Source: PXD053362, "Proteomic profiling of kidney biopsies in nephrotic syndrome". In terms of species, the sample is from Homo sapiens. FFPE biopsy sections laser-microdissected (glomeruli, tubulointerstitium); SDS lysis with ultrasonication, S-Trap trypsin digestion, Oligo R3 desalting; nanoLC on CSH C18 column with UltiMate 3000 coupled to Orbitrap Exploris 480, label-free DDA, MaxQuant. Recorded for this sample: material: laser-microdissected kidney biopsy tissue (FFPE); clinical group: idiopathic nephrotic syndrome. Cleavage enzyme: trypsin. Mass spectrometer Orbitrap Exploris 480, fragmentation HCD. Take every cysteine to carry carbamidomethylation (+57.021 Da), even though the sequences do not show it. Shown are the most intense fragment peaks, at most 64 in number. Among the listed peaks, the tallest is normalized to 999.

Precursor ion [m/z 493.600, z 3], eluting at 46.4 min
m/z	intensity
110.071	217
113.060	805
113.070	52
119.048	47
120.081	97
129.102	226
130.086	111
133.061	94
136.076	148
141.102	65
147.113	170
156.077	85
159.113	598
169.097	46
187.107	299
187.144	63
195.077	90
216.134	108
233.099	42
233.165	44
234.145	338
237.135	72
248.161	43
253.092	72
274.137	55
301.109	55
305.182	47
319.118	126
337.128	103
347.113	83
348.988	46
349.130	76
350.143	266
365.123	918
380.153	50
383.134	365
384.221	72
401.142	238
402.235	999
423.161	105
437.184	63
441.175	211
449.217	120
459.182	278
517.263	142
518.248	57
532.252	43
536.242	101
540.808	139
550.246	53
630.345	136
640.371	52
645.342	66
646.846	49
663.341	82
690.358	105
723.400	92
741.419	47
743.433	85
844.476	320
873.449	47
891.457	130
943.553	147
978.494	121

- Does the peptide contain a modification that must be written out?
  No, none.

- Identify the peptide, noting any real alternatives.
  VSPDHVTLLDPASK
Reliability: confident, 99%

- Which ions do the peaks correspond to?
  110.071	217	imm(H)
113.060	805	?
113.070	52	?
119.048	47	?
120.081	97	?
129.102	226	y1-H2O+
130.086	111	y1-NH3+
133.061	94	?
136.076	148	?
141.102	65	?
147.113	170	y1+
156.077	85	?
159.113	598	a2+
169.097	46	b2-H2O+
187.107	299	b2+
187.144	63	?
195.077	90	?
216.134	108	y2-H2O+
233.099	42	?
233.165	44	?
234.145	338	y2+
237.135	72	internal HV
248.161	43	?
253.092	72	internal DH
274.137	55	?
301.109	55	?
305.182	47	y3+
319.118	126	?
337.128	103	?
347.113	83	?
348.988	46	?
349.130	76	?
350.143	266	internal PDH
365.123	918	?
380.153	50	?
383.134	365	?
384.221	72	y4-H2O+
401.142	238	?
402.235	999	y4+
423.161	105	?
437.184	63	?
441.175	211	?
449.217	120	internal PDHV
459.182	278	?
517.263	142	y5+
518.248	57	?
532.252	43	?
536.242	101	b5+
540.808	139	y10++
550.246	53	?
630.345	136	y6+
640.371	52	?
645.342	66	?
646.846	49	y12++
663.341	82	?
690.358	105	y13++
723.400	92	?
741.419	47	?
743.433	85	y7+
844.476	320	y8+
873.449	47	?
891.457	130	?
943.553	147	y9+
978.494	121	?